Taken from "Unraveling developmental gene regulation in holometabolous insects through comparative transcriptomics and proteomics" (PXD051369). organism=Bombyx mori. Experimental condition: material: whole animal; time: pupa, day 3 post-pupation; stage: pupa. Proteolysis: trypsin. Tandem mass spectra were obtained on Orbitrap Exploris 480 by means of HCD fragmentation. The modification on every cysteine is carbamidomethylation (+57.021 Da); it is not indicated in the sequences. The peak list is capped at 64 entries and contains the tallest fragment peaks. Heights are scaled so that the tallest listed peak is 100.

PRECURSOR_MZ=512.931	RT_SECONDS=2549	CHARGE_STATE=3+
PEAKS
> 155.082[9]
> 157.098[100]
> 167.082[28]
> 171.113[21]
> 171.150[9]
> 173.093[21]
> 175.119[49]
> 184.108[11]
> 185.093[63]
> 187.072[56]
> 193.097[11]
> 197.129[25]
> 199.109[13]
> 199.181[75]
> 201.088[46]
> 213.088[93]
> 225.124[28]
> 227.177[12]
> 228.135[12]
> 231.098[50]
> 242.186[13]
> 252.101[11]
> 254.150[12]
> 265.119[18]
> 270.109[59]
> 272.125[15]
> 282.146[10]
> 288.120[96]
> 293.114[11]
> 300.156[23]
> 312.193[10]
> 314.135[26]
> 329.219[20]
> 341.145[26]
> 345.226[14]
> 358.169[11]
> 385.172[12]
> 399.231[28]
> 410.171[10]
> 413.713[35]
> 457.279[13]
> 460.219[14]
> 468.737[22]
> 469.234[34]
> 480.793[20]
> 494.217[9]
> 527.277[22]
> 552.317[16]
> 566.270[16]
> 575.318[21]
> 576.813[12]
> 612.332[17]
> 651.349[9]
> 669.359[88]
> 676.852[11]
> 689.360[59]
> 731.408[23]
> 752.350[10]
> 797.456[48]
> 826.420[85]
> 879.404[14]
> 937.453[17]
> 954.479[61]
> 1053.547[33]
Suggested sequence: [Acetyl]-AAEAVVQHNTEAVR - 0.80 / something unlisted - 0.20
Precursor neutral mass: 1535.771 Da
Interpreted peaks: 175.12 is y1 +R, 345.23 is y3 +AV, 575.32 is y5 +TE, 689.36 is y6 +N, 826.42 is y7 +H, 413.71 is y7^2+, 954.48 is y8 +Q, 1053.55 is y9 +V, 527.28 is y9^2+, 576.81 is y10^2+ +V, 612.33 is y11^2+ +A, 676.85 is y12^2+ +E, 185.09 is b2 +[Acetyl]-AA, 314.14 is b3 +E, 385.17 is b4 +A, 937.45 is y8-NH3, 468.74 is y8-H2O^2+, 469.23 is y8-NH3^2+, 167.08 is b2-H2O, 157.10 is a2, 272.13 is int(AEA), 282.15 is int(EAV-H2O), 300.16 is int(EAV)